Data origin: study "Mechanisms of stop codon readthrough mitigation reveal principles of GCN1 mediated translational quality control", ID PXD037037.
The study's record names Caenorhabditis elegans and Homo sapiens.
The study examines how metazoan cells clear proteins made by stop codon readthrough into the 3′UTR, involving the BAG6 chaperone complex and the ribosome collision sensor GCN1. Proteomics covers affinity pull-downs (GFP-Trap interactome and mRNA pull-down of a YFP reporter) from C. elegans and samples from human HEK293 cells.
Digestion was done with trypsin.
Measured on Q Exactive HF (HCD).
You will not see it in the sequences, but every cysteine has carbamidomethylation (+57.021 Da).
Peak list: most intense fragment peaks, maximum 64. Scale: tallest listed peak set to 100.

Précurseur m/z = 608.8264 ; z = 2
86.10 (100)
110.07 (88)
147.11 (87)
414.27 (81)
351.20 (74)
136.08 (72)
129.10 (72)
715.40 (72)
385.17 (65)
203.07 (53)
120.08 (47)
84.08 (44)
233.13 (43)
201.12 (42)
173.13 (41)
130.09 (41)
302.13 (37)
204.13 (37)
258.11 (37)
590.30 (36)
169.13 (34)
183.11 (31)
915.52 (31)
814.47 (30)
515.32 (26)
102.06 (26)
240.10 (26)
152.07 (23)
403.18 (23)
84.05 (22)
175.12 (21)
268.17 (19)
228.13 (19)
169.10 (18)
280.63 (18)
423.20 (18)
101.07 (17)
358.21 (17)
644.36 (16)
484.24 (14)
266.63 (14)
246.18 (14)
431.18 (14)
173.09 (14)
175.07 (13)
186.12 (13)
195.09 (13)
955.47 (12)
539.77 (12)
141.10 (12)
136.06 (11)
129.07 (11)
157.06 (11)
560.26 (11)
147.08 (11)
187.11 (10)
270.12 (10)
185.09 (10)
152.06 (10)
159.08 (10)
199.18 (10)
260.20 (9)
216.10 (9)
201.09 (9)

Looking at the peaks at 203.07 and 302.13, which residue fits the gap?
Difference 99.06, in line with valine (V) (residue mass 99.07).

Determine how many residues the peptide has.
It contains 12 residues.

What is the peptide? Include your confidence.
SDVTVAETPAVK 99%

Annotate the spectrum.
84.05 → E-H2O immonium
84.08 → K-NH3 immonium
102.06 → E immonium
129.10 → y1-H2O
130.09 → y1-NH3
147.11 → y1
175.07 → a2
203.07 → b2
246.18 → y2
268.17 → PAV internal
302.13 → b3
385.17 → b4-H2O
403.18 → b4
414.27 → y4
484.24 → b5-H2O
515.32 → y5
644.36 → y6
715.40 → y7
814.47 → y8
915.52 → y9

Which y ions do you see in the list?
y1, y2, y4, y5, y6, y7, y8 and y9.

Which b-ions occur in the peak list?
b2, b3 and b4.

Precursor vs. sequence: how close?
A theoretical m/z of 608.8246 puts the error at +2.9 ppm.